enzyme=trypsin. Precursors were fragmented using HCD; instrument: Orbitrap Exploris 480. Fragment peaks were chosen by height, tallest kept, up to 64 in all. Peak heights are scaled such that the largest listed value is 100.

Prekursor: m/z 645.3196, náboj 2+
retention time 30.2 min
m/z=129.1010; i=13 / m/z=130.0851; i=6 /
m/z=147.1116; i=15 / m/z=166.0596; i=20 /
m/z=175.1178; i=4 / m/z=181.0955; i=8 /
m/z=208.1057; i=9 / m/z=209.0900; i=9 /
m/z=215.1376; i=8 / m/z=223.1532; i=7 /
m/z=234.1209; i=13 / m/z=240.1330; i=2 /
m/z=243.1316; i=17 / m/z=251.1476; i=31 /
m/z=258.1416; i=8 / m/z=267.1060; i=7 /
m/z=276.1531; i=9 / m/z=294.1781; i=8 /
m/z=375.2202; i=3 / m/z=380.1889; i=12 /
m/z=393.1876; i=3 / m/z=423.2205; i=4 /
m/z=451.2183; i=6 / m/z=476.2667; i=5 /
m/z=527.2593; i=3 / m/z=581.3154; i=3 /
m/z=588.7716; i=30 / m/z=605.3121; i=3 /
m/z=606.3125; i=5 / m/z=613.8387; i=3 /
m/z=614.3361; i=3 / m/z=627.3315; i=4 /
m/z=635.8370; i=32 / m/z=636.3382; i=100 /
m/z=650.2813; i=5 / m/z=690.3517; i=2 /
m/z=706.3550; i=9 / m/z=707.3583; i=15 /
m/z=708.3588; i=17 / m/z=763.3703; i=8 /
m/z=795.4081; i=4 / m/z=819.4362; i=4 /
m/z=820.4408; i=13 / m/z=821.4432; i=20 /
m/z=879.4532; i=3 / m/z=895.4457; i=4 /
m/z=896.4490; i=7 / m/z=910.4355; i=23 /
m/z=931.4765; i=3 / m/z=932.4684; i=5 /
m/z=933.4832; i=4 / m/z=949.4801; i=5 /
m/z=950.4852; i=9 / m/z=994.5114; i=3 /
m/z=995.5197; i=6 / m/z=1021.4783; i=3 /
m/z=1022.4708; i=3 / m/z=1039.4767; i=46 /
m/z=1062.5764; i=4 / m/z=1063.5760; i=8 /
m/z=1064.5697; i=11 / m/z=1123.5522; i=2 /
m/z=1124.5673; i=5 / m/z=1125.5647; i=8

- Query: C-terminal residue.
  Arginine, symbol R.

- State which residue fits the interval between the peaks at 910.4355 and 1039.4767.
  The two peaks differ by 129.0412; this matches glutamate (E), residue mass 129.0426.

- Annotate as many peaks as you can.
  175.12 y1, 393.19 y3, 650.28 y5, 763.37 y6, 910.44 y7, 1039.48 y8, 588.77 y9^2, 251.15 b2, 380.19 b3, 527.26 b4, 223.15 a2

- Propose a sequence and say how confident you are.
  IHEFLQEMSR (near certain, 99%)
Likely co-fragmented peptide: QPLELTETVEK (2+), giving 147.11 y1, 276.15 y2, 375.22 y3, 476.27 y4, 605.31 y5, 706.36 y6, 819.44 y7